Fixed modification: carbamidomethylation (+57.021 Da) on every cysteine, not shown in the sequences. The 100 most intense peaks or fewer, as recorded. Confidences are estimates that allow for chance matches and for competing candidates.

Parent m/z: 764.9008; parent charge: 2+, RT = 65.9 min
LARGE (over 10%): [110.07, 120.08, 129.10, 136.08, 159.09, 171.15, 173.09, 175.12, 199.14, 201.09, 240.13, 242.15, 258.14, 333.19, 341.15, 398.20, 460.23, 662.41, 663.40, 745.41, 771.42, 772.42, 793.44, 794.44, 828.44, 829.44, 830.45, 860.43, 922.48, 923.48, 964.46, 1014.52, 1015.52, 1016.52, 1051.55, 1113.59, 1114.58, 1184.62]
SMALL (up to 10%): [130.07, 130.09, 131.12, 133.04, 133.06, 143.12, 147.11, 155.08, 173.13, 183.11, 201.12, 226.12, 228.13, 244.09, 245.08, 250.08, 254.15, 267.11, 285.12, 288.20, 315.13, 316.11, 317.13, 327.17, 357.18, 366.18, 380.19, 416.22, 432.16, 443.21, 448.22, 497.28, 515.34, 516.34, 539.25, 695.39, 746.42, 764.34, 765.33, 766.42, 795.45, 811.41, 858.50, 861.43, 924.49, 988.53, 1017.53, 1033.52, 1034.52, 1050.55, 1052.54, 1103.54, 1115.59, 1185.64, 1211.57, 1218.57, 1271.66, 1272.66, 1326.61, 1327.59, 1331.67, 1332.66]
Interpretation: GSLSAVWGPTLGPMR (confidence 99%)
Modified residues: none; Chemical formula: C68H109N19O19S; Explained intensity: 51%; Organism: Ovis aries; Residues the ladder does not order: G1-L3, P9-L11, G12-M14
Identified fragments: 1014.52: y9; 828.44: y8; 1015.52: y9 M+1; 829.44: y8 M+1; 771.42: y7; 175.12: y1; 1113.59: y10; 159.09: imm(W); 1016.52: y9 M+2; 1114.58: y10 M+1; 772.42: y7 M+1; 1051.55: b11-H2O; 240.13: b3-H2O; 460.23: y4; 830.45: y8 M+2; 1184.62: y11; 258.14: b3; 398.20: b5-H2O; 1271.66: y12; 1115.59: y10 M+2; 201.12: int(SL); 416.22: b5; 811.41: y8-NH3; 1017.53: y9 M+3; 1052.54: b11-H2O M+1; 183.11: int(SL-H2O); 443.21: y4-NH3; 1272.66: y12 M+1; 327.17: b4-H2O; 173.13: int(SL-CO); 155.08: int(GP); 1185.64: y11 M+1
Likely co-fragmented peptide: VVLDDKDYFLFR (2+), giving 199.14: b2; 745.41: y5; 860.43: y6; 988.53: y7; 1218.57: y9

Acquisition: This sample is of Ovis aries origin. The sample: strain: hair sheep. The proteins had been digested by trypsin. Recorded on Q Exactive Plus.